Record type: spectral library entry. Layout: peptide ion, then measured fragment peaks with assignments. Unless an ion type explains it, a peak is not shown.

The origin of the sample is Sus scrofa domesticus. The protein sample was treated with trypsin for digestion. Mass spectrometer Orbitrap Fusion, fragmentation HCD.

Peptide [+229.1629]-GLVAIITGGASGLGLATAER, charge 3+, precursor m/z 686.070
141.066:2.5 [int(TG-H2O)]
143.118:3.0 [int(VA-CO)]
158.092:2.4 [y1-NH3]
159.076:5.4 [int(TG)]
171.112:2.0 [int(VA)]
173.092:1.8 [int(AT)]
175.119:15.4 [y1]
197.128:3.6 [int(IT-H2O)]
198.087:2.6 [int(TGG-H2O)]
215.139:3.4 [int(IT)]
216.097:13.4 [int(TGG)]
230.170:5.1 [tag ion]
287.135:4.3 [y2-NH3]
287.191:2.1 [b1]
304.161:3.0 [y2]
329.182:1.9 [int(ITGG)]
358.172:2.5 [y3-NH3]
372.280:2.6 [a2]
375.198:5.1 [y3]
400.275:8.1 [b2]
459.219:2.0 [y4-NH3]
471.348:2.5 [a3]
476.246:9.5 [y4]
499.343:23.3 [b3]
542.386:2.9 [a4]
547.283:16.0 [y5]
570.380:88.9 [b4]
655.469:7.3 [a5]
660.367:8.2 [y6]
683.464:100.0 [b5]
700.365:1.9 [y7-NH3]
717.388:44.1 [y7]
796.547:30.2 [b6]
830.472:10.3 [y8]
887.492:22.9 [y9]
897.595:6.3 [b7]
954.616:1.9 [b8]
956.512:1.9 [y10-H2O]
974.524:24.0 [y10]
1011.637:4.2 [b9]
1045.561:4.2 [y11]
1102.582:8.3 [y12]
1141.596:1.9 [y13-H2O]
1159.603:12.6 [y13]
1260.650:8.2 [y14]
Est. probability: 99%

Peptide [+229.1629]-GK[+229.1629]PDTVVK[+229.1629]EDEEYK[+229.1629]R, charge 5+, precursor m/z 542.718
136.076:16.8 [immonium Y]
158.092:8.2 [y1-NH3]
175.119:58.0 [y1]
230.170:100.0 [tag ion]
322.728:14.1 [b2^2]
348.224:27.2 [y3^2]
412.745:16.8 [y4^2]
428.768:71.3 [b4^2]
477.266:69.4 [y5^2]
479.292:18.3 [b5^2]
515.349:8.8 [y2-NH3]
528.826:16.2 [b6^2]
586.352:42.0 [b10^3]
618.684:15.5 [y11^3]
619.018:20.2 [y11^3 isotope]
629.366:10.1 [b11^3]
672.378:14.2 [b12^3]
678.411:8.3 [y3-NH3]
Est. probability: 99%

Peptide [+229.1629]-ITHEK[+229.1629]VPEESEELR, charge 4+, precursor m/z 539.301
102.055:10.3 [immonium E]
110.071:36.8 [immonium H]
158.092:6.3 [y1-NH3]
175.119:22.4 [y1]
199.107:11.7 [int(PE-CO)]
217.082:3.4 [int(ES)]
227.103:12.5 [int(PE)]
230.170:100.0 [tag ion]
271.176:4.5 [y2-NH3]
282.179:4.1 [b3-H2O^2]
288.203:27.1 [y2]
291.184:42.4 [b3^2]
315.259:6.8 [a1]
343.254:15.2 [b1]
346.125:4.4 [int(EES)]
355.705:36.2 [b4^2]
356.145:6.2 [int(PEE)]
356.559:52.7 [b5^3]
389.582:12.6 [b6^3]
417.246:10.0 [y3]
426.291:7.5 [b2-H2O]
429.339:8.8 [int(K[+229.1629]V-CO)]
444.302:36.2 [b2]
457.334:4.0 [int(K[+229.1629]V)]
487.308:11.1 [int(EK[+229.1629])]
534.335:41.2 [b5^2]
546.289:7.9 [y4]
553.366:4.9 [a3]
581.361:21.3 [b3]
583.869:15.6 [b6^2]
586.374:4.1 [int(EK[+229.1629]V)]
633.320:23.1 [y5]
710.403:6.8 [b4]
722.896:5.6 [y10^2]
744.352:9.3 [y6-H2O]
762.362:23.6 [y6]
787.419:4.3 [y11^2]
873.394:7.5 [y7-H2O]
891.405:19.2 [y7]
988.457:48.8 [y8]
Est. probability: 99%

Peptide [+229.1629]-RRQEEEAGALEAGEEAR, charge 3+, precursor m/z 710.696
158.092:13.7 [y1-NH3]
175.118:58.4 [y1]
229.129:18.3 [y2-NH3]
230.170:43.2 [tag ion]
246.156:88.5 [y2]
375.199:14.8 [y3]
529.283:35.8 [b6^2]
584.800:26.9 [b8-NH3^2]
632.298:20.5 [y6]
705.018:61.1 [precursor-NH3^3]
705.355:100.0 [precursor-NH3^3 isotope]
741.384:20.1 [b11-NH3^2]
749.893:50.8 [b11^2]
761.337:21.1 [y7]
874.419:18.3 [y8]
878.440:21.4 [b14^2]
978.479:23.6 [b16^2]
1002.489:17.8 [y10]
Est. probability: 99%

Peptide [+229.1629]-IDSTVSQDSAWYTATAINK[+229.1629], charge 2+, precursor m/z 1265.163
159.091:7.3 [immonium W]
230.170:100.0 [tag ion]
315.259:12.8 [a1]
343.254:18.0 [b1]
376.276:32.7 [y1]
458.281:37.3 [b2]
490.318:28.5 [y2]
545.313:11.8 [b3]
603.403:18.6 [y3]
618.365:7.3 [a4]
628.350:6.1 [b4-H2O]
646.361:23.3 [b4]
674.439:12.9 [y4]
717.436:6.5 [a5]
727.417:3.9 [b5-H2O]
745.429:20.1 [b5]
775.486:15.1 [y5]
832.462:11.0 [b6]
846.524:13.4 [y6]
942.516:17.7 [b7-H2O]
947.572:11.6 [y7]
1075.545:19.6 [b8]
1110.635:9.9 [y8]
1162.568:5.2 [b9]
1216.594:3.6 [b10-NH3]
1233.618:9.3 [b10]
1296.711:5.9 [y9]
Est. probability: 99%